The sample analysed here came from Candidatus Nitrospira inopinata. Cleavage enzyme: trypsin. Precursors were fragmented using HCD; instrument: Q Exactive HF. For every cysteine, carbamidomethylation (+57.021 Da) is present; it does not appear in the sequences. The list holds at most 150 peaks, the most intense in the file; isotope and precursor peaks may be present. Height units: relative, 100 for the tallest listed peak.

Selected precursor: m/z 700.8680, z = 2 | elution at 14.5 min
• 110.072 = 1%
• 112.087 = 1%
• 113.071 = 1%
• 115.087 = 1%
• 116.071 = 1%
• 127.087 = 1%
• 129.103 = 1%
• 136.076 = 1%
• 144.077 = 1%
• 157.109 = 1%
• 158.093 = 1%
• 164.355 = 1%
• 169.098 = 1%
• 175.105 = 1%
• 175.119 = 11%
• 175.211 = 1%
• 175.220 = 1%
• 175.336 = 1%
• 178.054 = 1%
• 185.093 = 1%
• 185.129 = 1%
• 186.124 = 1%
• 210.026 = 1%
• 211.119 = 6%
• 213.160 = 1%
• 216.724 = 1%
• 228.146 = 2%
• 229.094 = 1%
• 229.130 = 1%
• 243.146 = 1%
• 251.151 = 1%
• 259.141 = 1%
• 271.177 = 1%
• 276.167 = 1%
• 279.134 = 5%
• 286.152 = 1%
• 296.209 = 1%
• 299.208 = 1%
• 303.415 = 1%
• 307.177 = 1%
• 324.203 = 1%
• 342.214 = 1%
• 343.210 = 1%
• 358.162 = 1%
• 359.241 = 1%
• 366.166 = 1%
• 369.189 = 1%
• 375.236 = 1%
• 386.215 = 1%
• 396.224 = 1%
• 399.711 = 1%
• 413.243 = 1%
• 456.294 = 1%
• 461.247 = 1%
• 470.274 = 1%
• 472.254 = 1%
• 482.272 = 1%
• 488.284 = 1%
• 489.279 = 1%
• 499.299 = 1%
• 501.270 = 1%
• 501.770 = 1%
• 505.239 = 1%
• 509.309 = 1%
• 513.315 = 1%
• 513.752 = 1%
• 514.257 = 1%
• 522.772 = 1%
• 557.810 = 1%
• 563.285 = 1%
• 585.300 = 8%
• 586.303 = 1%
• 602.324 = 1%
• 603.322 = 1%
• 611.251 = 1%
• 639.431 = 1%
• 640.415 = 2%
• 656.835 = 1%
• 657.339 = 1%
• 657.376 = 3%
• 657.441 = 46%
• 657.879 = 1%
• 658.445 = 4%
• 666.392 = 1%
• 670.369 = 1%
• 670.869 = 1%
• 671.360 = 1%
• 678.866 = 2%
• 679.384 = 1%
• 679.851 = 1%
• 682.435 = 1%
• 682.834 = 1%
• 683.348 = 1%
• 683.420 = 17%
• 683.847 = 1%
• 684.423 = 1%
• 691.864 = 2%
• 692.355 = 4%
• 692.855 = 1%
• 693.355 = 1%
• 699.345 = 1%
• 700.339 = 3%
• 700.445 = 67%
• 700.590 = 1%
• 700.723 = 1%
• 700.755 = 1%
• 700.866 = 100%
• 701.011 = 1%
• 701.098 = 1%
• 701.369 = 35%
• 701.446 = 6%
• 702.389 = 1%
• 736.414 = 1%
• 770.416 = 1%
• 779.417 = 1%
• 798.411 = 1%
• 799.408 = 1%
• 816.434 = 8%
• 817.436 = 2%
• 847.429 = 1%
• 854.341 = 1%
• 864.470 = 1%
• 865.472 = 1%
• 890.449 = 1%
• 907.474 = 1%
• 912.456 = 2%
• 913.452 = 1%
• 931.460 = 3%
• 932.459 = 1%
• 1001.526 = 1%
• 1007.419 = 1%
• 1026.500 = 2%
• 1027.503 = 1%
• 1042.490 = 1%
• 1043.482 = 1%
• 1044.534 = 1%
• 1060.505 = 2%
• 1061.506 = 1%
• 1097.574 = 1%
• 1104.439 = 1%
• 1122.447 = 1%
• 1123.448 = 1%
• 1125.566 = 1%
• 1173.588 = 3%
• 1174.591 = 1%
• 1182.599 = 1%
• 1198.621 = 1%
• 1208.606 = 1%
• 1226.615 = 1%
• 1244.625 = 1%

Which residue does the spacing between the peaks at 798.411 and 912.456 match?
Spacing 114.045 -> asparagine (N), residue mass 114.043.

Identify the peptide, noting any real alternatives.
{"ARIEDNVNNVTR": 0.99}

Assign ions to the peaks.
immonium R-NH3: 112.09
y1-H2O: 157.11
y1-NH3: 158.09
y1: 175.12
b2-NH3: 211.12
b2: 228.15
y2-NH3: 259.14
y2: 276.17
b3-NH3: 324.20
IED internal: 358.16
y3: 375.24
b7^2: 399.71
b4: 470.27
y4-NH3: 472.25
y4: 489.28
b9-NH3^2: 505.24
b9^2: 513.75
b9^2 M+1: 514.26
b10^2: 563.29
b5: 585.30
b5 M+1: 586.30
y5: 603.32
y11-NH3^2: 656.84
y11-NH3^2 M+1: 657.34
parent-H2O^2: 691.86
parent-NH3^2: 692.36
parent-NH3^2 M+1: 692.86
parent-NH3^2 M+2: 693.36
parent^2: 700.87
parent^2 M+1: 701.37
a7: 770.42
b7: 798.41
b7 M+1: 799.41
y7: 816.43
y7 M+1: 817.44
b8: 912.46
b8 M+1: 913.45
y8: 931.46
y8 M+1: 932.46
b9: 1026.50
b9 M+1: 1027.50
y9-H2O: 1042.49
y9: 1060.51
y9 M+1: 1061.51
a10: 1097.57
b10: 1125.57
y10: 1173.59
y10 M+1: 1174.59
a11: 1198.62
b11-H2O: 1208.61
b11: 1226.62

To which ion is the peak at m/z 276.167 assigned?
The peak at m/z 276.167 is the ion y2, which here means the last 2 residues (TR), charge 1+.

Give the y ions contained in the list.
y1, y2, y3, y4, y5, y7, y8, y9 and y10.